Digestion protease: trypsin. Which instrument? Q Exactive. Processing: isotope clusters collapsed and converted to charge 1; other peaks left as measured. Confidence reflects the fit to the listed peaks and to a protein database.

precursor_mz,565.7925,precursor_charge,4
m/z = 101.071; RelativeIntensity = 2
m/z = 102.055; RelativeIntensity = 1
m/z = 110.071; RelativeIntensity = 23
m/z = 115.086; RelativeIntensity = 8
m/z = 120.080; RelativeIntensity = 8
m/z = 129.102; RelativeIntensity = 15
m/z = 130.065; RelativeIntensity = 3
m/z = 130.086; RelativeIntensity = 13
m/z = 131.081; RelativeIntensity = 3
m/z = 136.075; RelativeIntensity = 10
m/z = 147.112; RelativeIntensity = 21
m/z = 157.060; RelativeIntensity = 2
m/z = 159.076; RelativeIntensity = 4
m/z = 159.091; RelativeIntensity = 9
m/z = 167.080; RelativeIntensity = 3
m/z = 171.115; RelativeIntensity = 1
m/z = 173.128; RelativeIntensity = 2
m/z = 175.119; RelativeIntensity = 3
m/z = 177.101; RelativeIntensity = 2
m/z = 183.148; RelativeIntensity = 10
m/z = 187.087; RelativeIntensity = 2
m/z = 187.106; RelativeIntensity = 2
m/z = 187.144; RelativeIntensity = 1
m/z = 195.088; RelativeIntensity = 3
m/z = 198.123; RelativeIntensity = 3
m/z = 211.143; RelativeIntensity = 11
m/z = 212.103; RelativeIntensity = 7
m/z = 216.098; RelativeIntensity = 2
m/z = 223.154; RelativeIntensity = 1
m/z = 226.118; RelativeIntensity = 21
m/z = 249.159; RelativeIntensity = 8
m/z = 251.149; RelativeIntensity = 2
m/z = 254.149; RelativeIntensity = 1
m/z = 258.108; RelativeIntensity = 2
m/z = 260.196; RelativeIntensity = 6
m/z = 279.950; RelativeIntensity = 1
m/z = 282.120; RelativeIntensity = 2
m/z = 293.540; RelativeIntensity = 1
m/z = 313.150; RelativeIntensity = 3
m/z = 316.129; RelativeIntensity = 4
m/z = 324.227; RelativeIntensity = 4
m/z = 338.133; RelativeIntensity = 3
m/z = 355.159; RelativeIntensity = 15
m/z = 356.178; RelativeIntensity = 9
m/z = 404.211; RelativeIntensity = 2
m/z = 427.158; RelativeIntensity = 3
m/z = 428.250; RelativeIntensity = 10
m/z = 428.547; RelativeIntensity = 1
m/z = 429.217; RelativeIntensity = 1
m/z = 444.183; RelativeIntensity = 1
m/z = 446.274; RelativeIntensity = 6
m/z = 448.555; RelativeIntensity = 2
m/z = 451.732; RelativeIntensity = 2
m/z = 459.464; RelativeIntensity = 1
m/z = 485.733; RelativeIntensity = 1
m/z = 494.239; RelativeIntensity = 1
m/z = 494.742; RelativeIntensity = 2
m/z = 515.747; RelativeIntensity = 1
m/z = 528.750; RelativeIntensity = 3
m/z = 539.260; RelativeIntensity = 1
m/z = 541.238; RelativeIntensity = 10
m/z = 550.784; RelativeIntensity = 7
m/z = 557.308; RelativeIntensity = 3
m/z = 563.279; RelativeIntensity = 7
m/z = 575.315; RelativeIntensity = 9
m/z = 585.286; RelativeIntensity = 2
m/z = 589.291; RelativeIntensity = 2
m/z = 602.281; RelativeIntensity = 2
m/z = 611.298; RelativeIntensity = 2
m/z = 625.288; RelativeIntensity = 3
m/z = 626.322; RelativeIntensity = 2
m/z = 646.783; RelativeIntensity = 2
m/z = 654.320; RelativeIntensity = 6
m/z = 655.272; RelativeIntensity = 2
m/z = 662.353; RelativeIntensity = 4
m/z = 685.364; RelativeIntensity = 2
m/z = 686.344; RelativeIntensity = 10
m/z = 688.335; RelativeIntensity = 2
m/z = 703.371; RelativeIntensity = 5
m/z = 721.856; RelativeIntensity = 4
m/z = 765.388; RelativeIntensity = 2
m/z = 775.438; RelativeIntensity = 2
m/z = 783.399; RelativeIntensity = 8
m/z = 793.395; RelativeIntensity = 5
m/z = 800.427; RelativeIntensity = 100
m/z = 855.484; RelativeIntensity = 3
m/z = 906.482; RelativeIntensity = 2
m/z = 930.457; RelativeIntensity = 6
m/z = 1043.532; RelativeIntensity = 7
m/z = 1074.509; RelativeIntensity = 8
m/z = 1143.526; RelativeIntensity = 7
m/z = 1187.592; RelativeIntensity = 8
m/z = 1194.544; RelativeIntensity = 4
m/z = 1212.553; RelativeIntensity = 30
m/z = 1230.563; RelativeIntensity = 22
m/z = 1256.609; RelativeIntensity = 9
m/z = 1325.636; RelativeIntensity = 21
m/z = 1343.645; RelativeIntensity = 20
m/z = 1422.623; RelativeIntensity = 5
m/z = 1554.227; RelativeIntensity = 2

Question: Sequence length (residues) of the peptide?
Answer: It contains 20 residues.

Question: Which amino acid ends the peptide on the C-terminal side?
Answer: K, lysine.

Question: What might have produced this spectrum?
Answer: IPNTHLVMHGSSSVPQEWLK
Match confidence: firm

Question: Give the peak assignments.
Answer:
800.427 → y6
110.071 → immonium H
226.118 → int. PQ
147.112 → y1
1343.645 → b13-H2O
129.102 → y1-H2O
355.159 → int. PQE
130.086 → y1-NH3
211.143 → b2
686.344 → y5-NH3
541.238 → int. PQEW
183.148 → a2
1256.609 → b12-H2O
159.091 → immonium W
575.315 → y4
1187.592 → b11
783.399 → y6-NH3
212.103 → int. PN
1043.532 → b9
550.784 → b10 2+
446.274 → y3
260.196 → y2
654.320 → int. PQEWL
703.371 → y5
316.129 → int. EW
721.856 → b14-H2O 2+
198.123 → int. PQ-CO
557.308 → y4-H2O
313.150 → int. PNT
195.088 → int. HG
282.120 → int. HGS
258.108 → int. QE
775.438 → b7
906.482 → b8
251.149 → int. HL
101.071 → immonium Q
187.106 → int. SV
216.098 → int. NT
685.364 → y5-H2O
444.183 → int. QEW
223.154 → int. HL-CO
102.055 → immonium E

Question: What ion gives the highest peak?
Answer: The identity of the m/z 800.427 peak is y6: the last 6 residues (PQEWLK), charge 1+.

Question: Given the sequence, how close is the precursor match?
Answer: theoretical_mz=565.7940; error=-2.7 ppm.

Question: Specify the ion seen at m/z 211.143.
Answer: The ion b2 accounts for m/z 211.143: the first 2 residues (IP), charge 1+.

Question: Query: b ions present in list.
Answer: b2, b7, b8, b9, b10 and b11.